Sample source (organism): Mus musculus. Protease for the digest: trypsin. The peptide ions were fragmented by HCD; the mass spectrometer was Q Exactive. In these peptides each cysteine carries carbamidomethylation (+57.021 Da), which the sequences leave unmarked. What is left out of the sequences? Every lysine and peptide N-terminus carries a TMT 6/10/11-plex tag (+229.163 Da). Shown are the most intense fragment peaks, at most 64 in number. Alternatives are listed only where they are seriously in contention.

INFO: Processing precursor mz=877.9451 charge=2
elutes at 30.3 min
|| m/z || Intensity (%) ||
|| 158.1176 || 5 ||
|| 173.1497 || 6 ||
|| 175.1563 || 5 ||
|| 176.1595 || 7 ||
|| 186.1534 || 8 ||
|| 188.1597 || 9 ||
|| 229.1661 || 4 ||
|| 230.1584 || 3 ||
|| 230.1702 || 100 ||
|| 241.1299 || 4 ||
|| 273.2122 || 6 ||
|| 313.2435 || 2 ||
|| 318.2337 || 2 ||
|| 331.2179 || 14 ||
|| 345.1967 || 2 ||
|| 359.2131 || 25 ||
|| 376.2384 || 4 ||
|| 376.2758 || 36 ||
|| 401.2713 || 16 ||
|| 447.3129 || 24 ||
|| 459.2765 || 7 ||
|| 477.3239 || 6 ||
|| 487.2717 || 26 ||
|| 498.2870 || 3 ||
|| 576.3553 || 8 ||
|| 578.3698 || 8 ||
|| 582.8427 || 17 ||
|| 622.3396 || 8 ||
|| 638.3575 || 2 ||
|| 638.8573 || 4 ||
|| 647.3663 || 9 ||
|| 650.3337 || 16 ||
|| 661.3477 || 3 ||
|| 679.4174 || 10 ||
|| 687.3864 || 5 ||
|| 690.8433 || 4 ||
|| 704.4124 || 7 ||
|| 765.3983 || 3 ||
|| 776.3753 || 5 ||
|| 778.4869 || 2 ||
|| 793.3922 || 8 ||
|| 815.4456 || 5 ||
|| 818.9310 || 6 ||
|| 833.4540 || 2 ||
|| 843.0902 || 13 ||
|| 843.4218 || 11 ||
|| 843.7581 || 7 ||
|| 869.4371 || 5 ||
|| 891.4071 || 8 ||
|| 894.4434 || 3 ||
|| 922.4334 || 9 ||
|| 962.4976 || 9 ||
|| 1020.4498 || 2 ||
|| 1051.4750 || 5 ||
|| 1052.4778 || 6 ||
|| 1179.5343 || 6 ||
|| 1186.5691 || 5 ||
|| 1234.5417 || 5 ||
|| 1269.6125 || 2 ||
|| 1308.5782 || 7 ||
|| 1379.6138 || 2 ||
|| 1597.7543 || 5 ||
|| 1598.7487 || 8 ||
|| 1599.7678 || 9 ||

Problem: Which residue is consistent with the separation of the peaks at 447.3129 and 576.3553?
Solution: The interval measures 129.0424 and matches glutamate (E), residue mass 129.0426.

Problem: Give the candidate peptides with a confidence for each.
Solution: EQYE[Methyl]EEQEAK (confidence 0.90)

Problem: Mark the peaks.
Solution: tag ion = 230.1702, y1 = 376.2758, b2 = 487.2717, b1 = 359.2131, y2 = 447.3129, b3 = 650.3337, a1 = 331.2179, b5 = 922.4334, y6 = 962.4976, b4 = 793.3922, a3 = 622.3396, y3 = 576.3553, a2 = 459.2765, y4 = 704.4124, b8 = 1308.5782, b7 = 1179.5343, b6 M+1 = 1052.4778, b6 = 1051.4750, y4-NH3 = 687.3864, parent-NH3^2+ = 869.4371, y5-H2O = 815.4456, a4 = 765.3983, a5 = 894.4434, b9 = 1379.6138, y5 = 833.4540

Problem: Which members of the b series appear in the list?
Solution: b1, b2, b3, b4, b5, b6, b7, b8 and b9.

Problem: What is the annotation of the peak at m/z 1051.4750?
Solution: At m/z 1051.4750 the ion is b6, which denotes the first 6 residues (EQYEEE), charge 1+.